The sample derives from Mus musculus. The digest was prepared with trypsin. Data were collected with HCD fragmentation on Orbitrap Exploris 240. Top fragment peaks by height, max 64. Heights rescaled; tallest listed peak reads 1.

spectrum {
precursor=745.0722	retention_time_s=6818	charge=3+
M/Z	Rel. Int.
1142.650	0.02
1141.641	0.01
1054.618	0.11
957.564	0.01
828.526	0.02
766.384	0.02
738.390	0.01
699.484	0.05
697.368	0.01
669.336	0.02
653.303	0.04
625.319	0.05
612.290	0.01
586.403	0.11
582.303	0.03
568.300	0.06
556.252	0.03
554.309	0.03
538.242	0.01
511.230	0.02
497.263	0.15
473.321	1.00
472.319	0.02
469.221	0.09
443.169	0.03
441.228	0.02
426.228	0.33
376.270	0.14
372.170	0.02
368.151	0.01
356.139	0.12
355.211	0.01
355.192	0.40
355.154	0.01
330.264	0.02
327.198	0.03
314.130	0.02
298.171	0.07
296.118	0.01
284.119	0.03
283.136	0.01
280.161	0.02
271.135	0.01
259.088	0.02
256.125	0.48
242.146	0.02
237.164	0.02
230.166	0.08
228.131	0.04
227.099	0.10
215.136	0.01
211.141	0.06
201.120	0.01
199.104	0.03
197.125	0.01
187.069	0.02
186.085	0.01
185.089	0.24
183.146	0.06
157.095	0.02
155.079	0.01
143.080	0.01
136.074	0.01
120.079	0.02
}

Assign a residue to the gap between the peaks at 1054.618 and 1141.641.
The observed gap, 87.023, agrees with the residue mass of serine (S), 87.032.

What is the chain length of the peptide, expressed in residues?
Peptide length = 21 residues.

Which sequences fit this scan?
1) [+42.0106]-AAAVAAAGAGEPLSPEELLPK[+229.1629]	99%

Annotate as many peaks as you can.
y1 376.270, y2 473.321, y2++ 237.164, y3 586.403, y4 699.484, y5 828.526, y6 957.564, y7 1054.618, y8 1141.641, b2 185.089, b3 256.125, b4 355.192, b5 426.228, b6 497.263, b7 568.300, b8 625.319, a2 157.095, a3 228.131, a4 327.198, internal AA 143.080, internal PL-CO 183.146, internal GAG 186.085, internal GE 187.069, internal EP-CO 199.104, internal LS 201.120, internal PL 211.141, internal EP 227.099, internal AAV 242.146, internal EE 259.088, internal AAAG 271.135, internal PLS-H2O 280.161, internal GEP 284.119, internal SPE-H2O 296.118, internal PLS 298.171, internal SPE 314.130, internal AGEP 355.154, internal PEE 356.139, internal EEL 372.170, internal SPEE 443.169, internal PEEL 469.221, internal PEELL 582.303, internal PLSPEE 653.303, intact tag 230.166, y8 iso1 1142.650

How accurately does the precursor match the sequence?
We calculate m/z 745.0808, so the error is -11.5 ppm.

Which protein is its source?
Mitochondrial import receptor subunit TOM22 homolog (Tomm22, Q9CPQ3), residues 2 to 22.

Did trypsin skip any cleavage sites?
No site was missed.

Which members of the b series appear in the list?
b2, b3, b4, b5, b6, b7 and b8.